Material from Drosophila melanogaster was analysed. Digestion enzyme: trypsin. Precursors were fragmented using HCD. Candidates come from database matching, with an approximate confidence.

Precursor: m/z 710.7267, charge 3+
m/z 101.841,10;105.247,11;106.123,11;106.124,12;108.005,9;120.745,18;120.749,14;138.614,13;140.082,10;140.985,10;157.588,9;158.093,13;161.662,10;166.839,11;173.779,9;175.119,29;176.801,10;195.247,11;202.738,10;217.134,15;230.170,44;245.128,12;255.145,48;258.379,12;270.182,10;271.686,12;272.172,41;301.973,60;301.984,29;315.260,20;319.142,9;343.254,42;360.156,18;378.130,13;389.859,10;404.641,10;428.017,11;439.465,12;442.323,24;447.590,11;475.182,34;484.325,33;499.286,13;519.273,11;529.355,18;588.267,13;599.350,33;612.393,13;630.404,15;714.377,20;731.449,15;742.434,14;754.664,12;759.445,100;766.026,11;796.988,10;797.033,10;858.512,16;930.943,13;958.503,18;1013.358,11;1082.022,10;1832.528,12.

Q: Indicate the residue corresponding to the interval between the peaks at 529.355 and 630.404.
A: The peaks are 101.049 apart, matching threonine (T) with residue mass 101.048.

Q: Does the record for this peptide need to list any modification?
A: Yes, it has a TMT 6/10/11-plex tag on the N-terminus.

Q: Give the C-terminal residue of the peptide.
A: Arginine, i.e. R.

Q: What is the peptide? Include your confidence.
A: [TMT6plex]-IVSTEVLSNPFDDIVPR
Assignment confidence: confident

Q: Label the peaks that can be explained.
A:
y1	175.119
y2	272.172
y4	484.325
y5	599.350
y6	714.377
y8	958.503
b1	343.254
b2	442.323
b3	529.355
b4	630.404
b5	759.445
b6	858.512
y1-17	158.093
y2-17	255.145
b4-18	612.393
a1	315.260
a5	731.449
internal PF-28	217.134
internal PF	245.128
internal PFD	360.156
internal FDD	378.130
internal PFDD	475.182
internal PFDDI	588.267
whole tag	230.170

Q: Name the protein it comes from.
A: Spliceosome-associated protein CWC27 homolog (Dmel\CG10907, Q9VTN7), residues 161 to 177.

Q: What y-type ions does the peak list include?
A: y1, y2, y4, y5, y6 and y8.

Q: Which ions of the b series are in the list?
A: b1, b2, b3, b4, b5 and b6.